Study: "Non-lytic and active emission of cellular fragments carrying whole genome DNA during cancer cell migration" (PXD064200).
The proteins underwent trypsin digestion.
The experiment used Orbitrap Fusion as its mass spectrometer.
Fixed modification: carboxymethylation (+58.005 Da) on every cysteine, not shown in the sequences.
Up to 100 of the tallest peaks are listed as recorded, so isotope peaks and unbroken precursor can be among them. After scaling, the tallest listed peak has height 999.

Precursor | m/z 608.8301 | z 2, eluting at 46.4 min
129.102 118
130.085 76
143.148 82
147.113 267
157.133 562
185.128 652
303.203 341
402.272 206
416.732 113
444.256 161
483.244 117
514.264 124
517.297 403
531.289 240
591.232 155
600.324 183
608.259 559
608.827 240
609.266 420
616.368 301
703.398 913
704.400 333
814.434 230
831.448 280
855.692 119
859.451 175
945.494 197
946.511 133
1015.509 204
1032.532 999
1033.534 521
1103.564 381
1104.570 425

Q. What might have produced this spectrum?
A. IASNQSVDVK[Formyl]K
Conf.: 90%

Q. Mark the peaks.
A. 129.10 -> y1-H2O+ | 130.09 -> y1-NH3+ | 147.11 -> y1+ | 157.13 -> a2+ | 185.13 -> b2+ | 303.20 -> y2+ | 402.27 -> y3+ | 514.26 -> b5+ | 517.30 -> y4+ | 600.32 -> precursor-NH3++ | 608.83 -> precursor++ | 616.37 -> y5+ | 703.40 -> y6+ | 704.40 -> y6+ isotope | 814.43 -> y7-NH3+ | 831.45 -> y7+ | 945.49 -> y8+ | 1015.51 -> y9-NH3+ | 1032.53 -> y9+ | 1033.53 -> y9+ isotope | 1103.56 -> y10+ | 1104.57 -> y10+ isotope

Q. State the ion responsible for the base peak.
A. The signal at m/z 1032.532 corresponds to y9+, namely the last 9 residues (SNQSVDVKK), charge 1+.

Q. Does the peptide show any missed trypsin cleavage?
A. Zero.